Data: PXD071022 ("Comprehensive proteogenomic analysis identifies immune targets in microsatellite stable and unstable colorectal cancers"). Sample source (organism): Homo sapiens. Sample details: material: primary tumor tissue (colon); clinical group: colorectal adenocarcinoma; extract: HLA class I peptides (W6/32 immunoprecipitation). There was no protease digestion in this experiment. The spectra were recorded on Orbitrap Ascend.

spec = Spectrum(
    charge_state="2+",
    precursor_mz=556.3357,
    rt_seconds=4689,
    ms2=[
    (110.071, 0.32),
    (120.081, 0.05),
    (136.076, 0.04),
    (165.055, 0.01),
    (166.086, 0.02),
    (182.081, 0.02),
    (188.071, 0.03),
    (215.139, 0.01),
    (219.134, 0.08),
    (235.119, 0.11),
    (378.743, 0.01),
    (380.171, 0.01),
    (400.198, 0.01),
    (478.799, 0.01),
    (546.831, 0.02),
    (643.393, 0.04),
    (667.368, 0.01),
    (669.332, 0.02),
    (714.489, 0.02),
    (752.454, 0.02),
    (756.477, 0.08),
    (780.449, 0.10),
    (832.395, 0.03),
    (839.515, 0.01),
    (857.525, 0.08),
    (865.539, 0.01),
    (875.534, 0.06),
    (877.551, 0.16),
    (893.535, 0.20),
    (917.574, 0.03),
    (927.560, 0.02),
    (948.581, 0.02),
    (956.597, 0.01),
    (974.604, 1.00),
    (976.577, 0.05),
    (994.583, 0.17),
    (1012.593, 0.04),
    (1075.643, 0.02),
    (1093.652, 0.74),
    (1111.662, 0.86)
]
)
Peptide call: HPYRLILTV (confidence 99%)
PTMs: none
Elemental formula: C53H86N14O12
Calculated mass: 1110.6550 Da
Explained intensity: 73%
Residues the ladder does not order: R4-L5
Ions assigned: 974.604 y8+ | 1111.662 prec+ | 110.071 imm. H | 893.535 b7+ | 994.583 b8+ | 877.551 y7+ | 235.119 b2+ | 780.449 b6+ | 756.477 internal PYRLIL | 219.134 y2+ | 976.577 b8-H2O+ | 643.393 internal PYRLI | 136.076 imm. Y | 752.454 a6+ | 714.489 y6+ | 478.799 y8-H2O++ | 865.539 a7+ | 215.139 internal LT | 380.171 b3-H2O+ | 956.597 y8-H2O+ | 667.368 b5+